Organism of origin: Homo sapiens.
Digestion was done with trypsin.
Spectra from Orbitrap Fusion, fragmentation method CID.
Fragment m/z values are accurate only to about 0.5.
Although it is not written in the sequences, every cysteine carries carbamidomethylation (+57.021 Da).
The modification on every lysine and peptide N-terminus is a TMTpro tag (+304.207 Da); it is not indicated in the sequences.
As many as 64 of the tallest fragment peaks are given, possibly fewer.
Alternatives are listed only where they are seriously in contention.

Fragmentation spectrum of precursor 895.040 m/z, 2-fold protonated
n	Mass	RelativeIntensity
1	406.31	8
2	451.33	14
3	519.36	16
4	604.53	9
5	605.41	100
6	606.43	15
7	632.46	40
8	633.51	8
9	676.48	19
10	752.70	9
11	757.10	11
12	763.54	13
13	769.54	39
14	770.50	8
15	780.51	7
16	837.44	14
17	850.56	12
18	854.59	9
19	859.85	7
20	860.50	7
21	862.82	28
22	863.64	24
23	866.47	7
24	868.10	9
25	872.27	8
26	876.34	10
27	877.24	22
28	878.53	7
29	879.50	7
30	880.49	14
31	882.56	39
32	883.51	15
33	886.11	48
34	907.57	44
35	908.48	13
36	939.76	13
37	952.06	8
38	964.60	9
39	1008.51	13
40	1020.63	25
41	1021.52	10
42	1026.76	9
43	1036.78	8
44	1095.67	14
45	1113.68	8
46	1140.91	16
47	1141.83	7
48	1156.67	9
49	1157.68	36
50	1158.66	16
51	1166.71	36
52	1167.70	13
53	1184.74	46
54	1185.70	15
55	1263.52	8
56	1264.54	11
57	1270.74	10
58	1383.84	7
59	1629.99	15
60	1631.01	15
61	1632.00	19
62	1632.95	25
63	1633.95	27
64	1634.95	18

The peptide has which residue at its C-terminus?
The residue is lysine (K).

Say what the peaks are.
b_1	406.31
y_1	451.33
b_2	519.36
a_3	604.53
y_3	605.41
y_3+i	606.43
b_3	632.46
b_3+i	633.51
y_4	676.48
y_5	763.54
b_4	769.54
b_4+i	770.50
y_6	850.56
a_5	854.59
b_5	882.56
b_5+i	883.51
prec-H2O^2	886.11
y_7	907.57
y_7+i	908.48
b_6	939.76
y_8	1020.63
y_8+i	1021.52
b_7	1026.76
b_8-H2O	1095.67
b_8	1113.68
y_9	1157.68
y_9+i	1158.66
b_9-H2O	1166.71
b_9-H2O+i	1167.70
b_9	1184.74
b_9+i	1185.70
y_10	1270.74
y_11	1383.84

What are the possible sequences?
TLLHLGSSAPGK (confidence 99%)

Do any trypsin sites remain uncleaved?
Missed sites: 0.

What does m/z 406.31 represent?
m/z 406.31 is b_1: the first residue (T), charge 1+.